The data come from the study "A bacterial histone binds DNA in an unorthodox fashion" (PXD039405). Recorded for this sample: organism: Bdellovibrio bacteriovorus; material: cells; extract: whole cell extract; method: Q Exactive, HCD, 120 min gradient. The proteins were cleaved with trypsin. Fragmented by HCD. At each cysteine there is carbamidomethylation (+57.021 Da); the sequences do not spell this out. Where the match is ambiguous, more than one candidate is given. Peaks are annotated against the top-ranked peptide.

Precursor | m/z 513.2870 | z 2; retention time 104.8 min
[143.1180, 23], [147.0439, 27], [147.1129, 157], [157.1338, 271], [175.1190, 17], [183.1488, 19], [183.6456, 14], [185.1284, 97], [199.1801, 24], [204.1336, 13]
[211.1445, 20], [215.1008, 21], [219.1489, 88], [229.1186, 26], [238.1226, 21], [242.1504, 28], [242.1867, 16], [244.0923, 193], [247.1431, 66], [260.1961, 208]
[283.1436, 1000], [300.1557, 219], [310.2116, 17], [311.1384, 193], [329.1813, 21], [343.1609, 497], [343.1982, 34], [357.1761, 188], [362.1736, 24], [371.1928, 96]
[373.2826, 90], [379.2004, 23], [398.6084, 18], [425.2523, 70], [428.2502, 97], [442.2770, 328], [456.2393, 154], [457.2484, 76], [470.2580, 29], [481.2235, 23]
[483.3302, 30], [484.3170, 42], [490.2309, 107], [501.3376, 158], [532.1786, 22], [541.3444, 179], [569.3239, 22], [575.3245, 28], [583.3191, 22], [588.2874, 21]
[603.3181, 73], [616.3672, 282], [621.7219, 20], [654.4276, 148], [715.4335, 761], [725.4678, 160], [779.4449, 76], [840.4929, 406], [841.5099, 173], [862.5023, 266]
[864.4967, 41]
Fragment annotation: 147.1129 y1 +K, 260.1961 y2 +I, 373.2826 y3 +I, 501.3376 y4 +Q, 616.3672 y5 +D, 715.4335 y6 +V, 862.5023 y7 +F, 311.1384 b2 +YF, 242.1867 y2-18, 483.3302 y4-18, 484.3170 y4-17, 283.1436 a2, 215.1008 int VD, 219.1489 int FV-28, 242.1504 int QI, 244.0923 int DQ, 247.1431 int FV, 343.1609 int VDQ, 357.1761 int DQI, 362.1736 int FVD, 470.2580 int DQII, 490.2309 int FVDQ
Best hit: YFVDQIIK
Chance of being right: 99%
Chemical formula: C50H76N10O13 | Monoisotopic mass: 1024.5593 Da | Matched intensity: 59% | Protein: Uncharacterized protein (Bd2680, Q6MJT8) | Residues whose order the peaks leave open: none